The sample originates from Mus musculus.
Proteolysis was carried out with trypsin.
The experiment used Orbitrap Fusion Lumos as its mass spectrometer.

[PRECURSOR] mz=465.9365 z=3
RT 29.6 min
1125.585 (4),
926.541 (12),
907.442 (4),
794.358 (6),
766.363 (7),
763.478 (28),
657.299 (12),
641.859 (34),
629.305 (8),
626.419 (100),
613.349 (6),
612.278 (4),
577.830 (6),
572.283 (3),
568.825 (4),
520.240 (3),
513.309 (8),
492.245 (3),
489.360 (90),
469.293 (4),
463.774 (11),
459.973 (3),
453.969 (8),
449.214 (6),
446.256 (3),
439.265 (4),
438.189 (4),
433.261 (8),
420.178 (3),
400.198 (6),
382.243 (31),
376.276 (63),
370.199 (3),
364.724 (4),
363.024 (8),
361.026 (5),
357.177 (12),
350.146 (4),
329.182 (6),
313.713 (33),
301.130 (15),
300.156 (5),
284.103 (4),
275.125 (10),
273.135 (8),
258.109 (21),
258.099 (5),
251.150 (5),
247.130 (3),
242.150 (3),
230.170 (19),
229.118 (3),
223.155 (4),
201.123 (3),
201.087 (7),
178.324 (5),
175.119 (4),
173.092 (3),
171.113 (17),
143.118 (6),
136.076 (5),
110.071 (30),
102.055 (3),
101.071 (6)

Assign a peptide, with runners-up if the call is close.
IGAEVYHHLK(tmt)
P(correct): 99%

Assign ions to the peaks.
{"102.055": "imm(E)", "110.071": "imm(H)", "136.076": "imm(Y)", "143.118": "a2", "171.113": "b2", "173.092": "AE-CO internal", "201.087": "AE internal", "201.123": "EV-CO internal", "223.155": "HL-CO internal", "229.118": "EV internal", "230.170": "whole tag", "242.150": "b3", "247.130": "HH-CO internal", "251.150": "HL internal", "258.109": "GAE internal", "273.135": "YH-CO internal", "275.125": "HH internal", "300.156": "AEV internal", "301.130": "YH internal", "313.713": "y3^2+", "357.177": "GAEV internal", "376.276": "y1", "382.243": "y4^2+", "400.198": "VYH internal", "438.189": "YHH internal", "463.774": "y5^2+", "489.360": "y2", "513.309": "y6^2+", "568.825": "y7-H2O^2+", "577.830": "y7^2+", "613.349": "y8^2+", "626.419": "y3", "641.859": "y9^2+", "763.478": "y4", "907.442": "b8", "926.541": "y5"}

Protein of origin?
Beta-enolase (Eno3, P21550), residues 184 to 193.

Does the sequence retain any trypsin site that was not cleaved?
Missed cleavages: none.

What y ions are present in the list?
y1, y2, y3, y4, y5, y6, y7, y8 and y9.